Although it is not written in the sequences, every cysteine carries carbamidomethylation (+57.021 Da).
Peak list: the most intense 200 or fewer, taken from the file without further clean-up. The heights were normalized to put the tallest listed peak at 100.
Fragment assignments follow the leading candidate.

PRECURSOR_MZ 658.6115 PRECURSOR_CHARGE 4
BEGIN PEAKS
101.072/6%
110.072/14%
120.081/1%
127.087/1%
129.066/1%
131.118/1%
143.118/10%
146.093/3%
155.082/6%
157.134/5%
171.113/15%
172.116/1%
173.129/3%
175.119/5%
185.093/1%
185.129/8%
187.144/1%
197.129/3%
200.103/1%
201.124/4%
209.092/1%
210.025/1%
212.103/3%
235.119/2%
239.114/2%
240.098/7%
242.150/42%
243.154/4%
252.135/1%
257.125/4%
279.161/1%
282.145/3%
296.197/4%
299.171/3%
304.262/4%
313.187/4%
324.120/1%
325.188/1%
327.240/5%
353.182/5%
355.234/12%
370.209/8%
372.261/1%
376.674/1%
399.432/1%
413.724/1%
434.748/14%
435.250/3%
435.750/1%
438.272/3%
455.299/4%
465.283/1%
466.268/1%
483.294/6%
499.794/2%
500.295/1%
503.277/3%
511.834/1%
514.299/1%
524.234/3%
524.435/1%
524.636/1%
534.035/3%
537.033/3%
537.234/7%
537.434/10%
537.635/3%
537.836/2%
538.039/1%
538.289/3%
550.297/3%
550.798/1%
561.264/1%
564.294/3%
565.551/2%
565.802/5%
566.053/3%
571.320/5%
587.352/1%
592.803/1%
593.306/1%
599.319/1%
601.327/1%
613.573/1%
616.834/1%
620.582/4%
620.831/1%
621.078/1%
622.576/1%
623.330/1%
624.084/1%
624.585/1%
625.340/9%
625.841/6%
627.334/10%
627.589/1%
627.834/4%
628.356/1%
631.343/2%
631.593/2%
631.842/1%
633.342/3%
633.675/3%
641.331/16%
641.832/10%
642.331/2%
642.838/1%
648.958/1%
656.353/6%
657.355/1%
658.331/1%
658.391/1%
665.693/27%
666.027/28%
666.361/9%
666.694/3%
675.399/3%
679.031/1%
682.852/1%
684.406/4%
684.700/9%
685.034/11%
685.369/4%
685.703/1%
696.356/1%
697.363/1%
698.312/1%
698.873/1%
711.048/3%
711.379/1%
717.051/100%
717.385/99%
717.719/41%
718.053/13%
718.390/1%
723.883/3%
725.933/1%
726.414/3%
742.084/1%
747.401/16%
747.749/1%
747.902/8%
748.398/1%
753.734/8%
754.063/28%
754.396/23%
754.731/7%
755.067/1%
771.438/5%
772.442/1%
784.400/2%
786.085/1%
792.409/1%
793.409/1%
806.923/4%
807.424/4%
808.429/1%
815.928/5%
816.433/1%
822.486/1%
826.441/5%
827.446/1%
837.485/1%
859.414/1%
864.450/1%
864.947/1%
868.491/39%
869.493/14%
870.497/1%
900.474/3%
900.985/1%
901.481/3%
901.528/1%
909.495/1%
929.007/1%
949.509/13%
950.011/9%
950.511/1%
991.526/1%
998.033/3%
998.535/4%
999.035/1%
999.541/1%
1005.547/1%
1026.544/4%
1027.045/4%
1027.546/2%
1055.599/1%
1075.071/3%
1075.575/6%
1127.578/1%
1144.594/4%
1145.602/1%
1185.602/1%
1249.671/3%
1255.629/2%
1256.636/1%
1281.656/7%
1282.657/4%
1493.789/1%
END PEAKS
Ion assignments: 175.119 y1 | 514.299 y4 | 571.320 y5 | 684.406 y6 | 771.438 y7 | 868.491 y8 | 434.748 y8^2+ | 1005.547 y9 | 503.277 y9^2+ | 1249.671 y11 | 625.340 y11^2+ | 698.873 y12^2+ | 1493.789 y13 | 747.401 y13^2+ | 815.928 y14^2+ | 949.509 y17^2+ | 633.342 y17^3+ | 998.033 y18^2+ | 665.693 y18^3+ | 1026.544 y19^2+ | 684.700 y19^3+ | 1075.071 y20^2+ | 717.051 y20^3+ | 171.113 b2 | 242.150 b3 | 355.234 b4 | 483.294 b5 | 806.923 y14-H2O^2+ | 465.283 b5-H2O | 466.268 b5-NH3 | 143.118 a2 | 327.240 a4 | 455.299 a5 | 127.087 PG-CO internal | 155.082 PG internal | 157.134 LA-CO internal | 173.129 SL-CO internal | 185.093 PS internal | 185.129 LA internal | 201.124 SL internal | 235.119 HP internal | 252.135 PGP internal | 313.187 ALQ internal | 101.072 Imm-Q | 110.072 Imm-H | 120.081 Imm-F | 172.116 b2 isotope | 243.154 b3 isotope | 435.250 y8^2+ isotope | 435.750 y8^2+ 2nd isotope | 625.841 y11^2+ isotope | 633.675 y17^3+ isotope | 666.027 y18^3+ isotope | 666.361 y18^3+ 2nd isotope | 666.694 y18^3+ 3rd isotope | 685.034 y19^3+ isotope | 685.369 y19^3+ 2nd isotope | 685.703 y19^3+ 3rd isotope | 717.385 y20^3+ isotope | 717.719 y20^3+ 2nd isotope | 718.053 y20^3+ 3rd isotope | 747.902 y13^2+ isotope | 748.398 y13^2+ 2nd isotope | 772.442 y7 isotope | 807.424 y14-H2O^2+ isotope | 816.433 y14^2+ isotope | 869.493 y8 isotope | 870.497 y8 2nd isotope | 950.011 y17^2+ isotope | 950.511 y17^2+ 2nd isotope | 998.535 y18^2+ isotope | 999.035 y18^2+ 2nd isotope | 999.541 y18^2+ 3rd isotope | 1027.045 y19^2+ isotope | 1027.546 y19^2+ 2nd isotope | 1075.575 y20^2+ isotope
Putative peptide: GLALQPGPPGLHPFPFHPSLGPLER 99%
Modifications: none | Explained intensity: 68% | Source protein: Atrophin-1 (ATN1, P54259) | Location: 976-1000 | Precursor neutral mass: 2630.417 Da

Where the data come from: In terms of species, the sample is from Homo sapiens. For these spectra the fragmentation method was HCD.